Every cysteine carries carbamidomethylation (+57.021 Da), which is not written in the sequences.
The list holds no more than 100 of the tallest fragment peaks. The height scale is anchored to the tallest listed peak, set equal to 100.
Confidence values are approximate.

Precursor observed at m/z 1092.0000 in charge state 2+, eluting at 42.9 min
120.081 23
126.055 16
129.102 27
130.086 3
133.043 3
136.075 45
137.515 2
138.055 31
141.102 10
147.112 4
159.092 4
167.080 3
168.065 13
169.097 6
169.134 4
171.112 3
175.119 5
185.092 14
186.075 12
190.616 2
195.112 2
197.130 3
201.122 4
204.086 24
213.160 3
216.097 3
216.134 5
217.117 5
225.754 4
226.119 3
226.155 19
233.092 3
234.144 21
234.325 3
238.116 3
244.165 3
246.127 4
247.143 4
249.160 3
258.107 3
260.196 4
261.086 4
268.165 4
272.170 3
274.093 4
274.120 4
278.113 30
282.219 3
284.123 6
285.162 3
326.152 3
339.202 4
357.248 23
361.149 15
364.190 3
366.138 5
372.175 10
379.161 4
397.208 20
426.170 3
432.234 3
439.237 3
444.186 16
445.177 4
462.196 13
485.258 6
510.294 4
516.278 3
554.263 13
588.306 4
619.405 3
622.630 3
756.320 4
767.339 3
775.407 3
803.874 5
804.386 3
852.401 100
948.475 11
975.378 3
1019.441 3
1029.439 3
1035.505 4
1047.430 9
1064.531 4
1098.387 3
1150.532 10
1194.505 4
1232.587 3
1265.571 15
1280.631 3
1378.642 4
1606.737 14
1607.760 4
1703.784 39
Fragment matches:
120.081  imm(F)
129.102  y(1)-H2O
130.086  y(1)-NH3
136.075  imm(Y)
147.112  y(1)
195.112  int(PP)
216.097  int(NT)
216.134  y(2)-H2O
217.117  y(2)-NH3
234.144  y(2)
261.086  b(2)-NH3
278.113  b(2)
326.152  int(PPM)
361.149  b(3)-H2O
379.161  b(3)
397.208  y(3)
439.237  int(PPML)
462.196  b(4)-H2O
510.294  y(4)
554.263  int(PPMLD)
803.874  y(14)++
852.401  y(15)++
948.475  y(8)
1150.532  y(10)
1265.571  y(11)
1378.642  y(12)
1606.737  y(14)
1703.784  y(15)
Peptide: YNTTPPMLDSDGSFFLYSK (0.99)
Elemental formula: C100H143N21O32S
Protein match: Immunoglobulin heavy constant gamma 3 (IGHG3, P01860)
Measured neutral mass: 2181.985 Da

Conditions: Origin (species): Homo sapiens. Urine ultrafiltration separating proteins (retentate, digested) from endogenous peptides (filtrate); each fractionated into pooled fractions (3-5, 6, 7-9); LC-MS/MS on Q Exactive, duplicate injections. Sample conditions: material: urine; clinical group: healthy; extract: protein fraction (ultrafiltration retentate, digested); fraction: fraction 3-5; method: LC-MS/MS, Q Exactive. Precursor fragmentation: HCD.